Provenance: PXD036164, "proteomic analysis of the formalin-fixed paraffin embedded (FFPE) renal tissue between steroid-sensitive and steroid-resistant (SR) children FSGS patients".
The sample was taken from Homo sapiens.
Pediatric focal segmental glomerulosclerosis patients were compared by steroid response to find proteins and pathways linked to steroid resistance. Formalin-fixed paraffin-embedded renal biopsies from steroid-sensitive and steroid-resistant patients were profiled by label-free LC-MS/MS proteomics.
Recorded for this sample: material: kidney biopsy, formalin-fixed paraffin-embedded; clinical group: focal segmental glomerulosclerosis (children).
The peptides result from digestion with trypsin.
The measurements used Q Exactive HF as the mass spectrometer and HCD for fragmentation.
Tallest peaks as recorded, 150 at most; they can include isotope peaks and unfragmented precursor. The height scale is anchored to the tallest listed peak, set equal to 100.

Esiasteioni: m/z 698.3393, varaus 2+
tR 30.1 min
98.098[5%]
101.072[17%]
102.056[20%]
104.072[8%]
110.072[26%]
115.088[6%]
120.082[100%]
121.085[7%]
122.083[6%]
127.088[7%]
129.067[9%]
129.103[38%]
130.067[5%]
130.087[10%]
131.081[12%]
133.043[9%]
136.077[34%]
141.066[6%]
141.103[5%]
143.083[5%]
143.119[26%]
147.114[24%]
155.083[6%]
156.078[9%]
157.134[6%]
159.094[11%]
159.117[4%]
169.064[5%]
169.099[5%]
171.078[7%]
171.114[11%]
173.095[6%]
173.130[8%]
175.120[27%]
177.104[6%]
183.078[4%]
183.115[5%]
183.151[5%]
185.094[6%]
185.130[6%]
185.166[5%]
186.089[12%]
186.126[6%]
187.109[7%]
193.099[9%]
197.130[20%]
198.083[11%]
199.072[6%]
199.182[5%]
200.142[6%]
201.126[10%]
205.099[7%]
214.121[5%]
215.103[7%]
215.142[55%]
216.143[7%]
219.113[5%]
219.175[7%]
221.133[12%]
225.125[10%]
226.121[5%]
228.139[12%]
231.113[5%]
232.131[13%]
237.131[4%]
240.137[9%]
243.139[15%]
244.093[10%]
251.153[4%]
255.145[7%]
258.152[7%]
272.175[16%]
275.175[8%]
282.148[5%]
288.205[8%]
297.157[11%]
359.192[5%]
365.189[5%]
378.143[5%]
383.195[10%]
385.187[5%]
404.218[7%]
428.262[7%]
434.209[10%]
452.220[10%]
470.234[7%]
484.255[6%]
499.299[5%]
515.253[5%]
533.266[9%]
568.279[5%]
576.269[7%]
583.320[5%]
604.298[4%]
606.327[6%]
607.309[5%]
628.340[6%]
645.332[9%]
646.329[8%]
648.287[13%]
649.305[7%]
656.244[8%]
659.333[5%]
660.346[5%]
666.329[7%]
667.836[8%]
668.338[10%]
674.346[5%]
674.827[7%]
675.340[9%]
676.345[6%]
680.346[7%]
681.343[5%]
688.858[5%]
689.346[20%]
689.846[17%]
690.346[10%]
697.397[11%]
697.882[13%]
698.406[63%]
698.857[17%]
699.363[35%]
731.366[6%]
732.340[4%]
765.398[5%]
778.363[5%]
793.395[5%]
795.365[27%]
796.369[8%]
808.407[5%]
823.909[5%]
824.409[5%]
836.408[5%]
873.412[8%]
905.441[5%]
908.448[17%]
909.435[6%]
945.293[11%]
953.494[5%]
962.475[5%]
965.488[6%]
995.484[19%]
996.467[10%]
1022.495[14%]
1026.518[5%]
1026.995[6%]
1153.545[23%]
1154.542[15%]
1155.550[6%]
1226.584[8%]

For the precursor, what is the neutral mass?
1394.664 Da [(m/z − 1.00728) × 2].

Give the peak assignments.
y1+ at 147.114, y3+ at 275.175, y4+ at 404.218, y5+ at 533.266, y6+ at 648.287, y7+ at 795.365, y8+ at 908.448, y9+ at 995.484, y11+ at 1153.545, b2+ at 243.139, y1-H2O+ at 129.103, y1-NH3+ at 130.087, y2-H2O+ at 200.142, y2-NH3+ at 201.126, y3-NH3+ at 258.152, y5-H2O+ at 515.253, y11-H2O++ at 568.279, b2-H2O+ at 225.125, b3-H2O+ at 282.148, b4-H2O+ at 383.195, b5-H2O+ at 470.234, b6-H2O+ at 583.320, a1+ at 102.056, a2+ at 215.142, precursor-H2O++ at 689.346, immonium F at 120.082, immonium F 13C at 121.085, a2+ 13C at 216.143, precursor-H2O++ 13C at 689.846, precursor-H2O++ 13C2 at 690.346, y7+ 13C at 796.369, y11+ 13C at 1154.542, y11+ 13C2 at 1155.550

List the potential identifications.
- EIGTSLFDEEGAK: 99%

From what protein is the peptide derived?
Phosphoglycerate kinase 1 (PGK1, P00558), residues 252 to 264.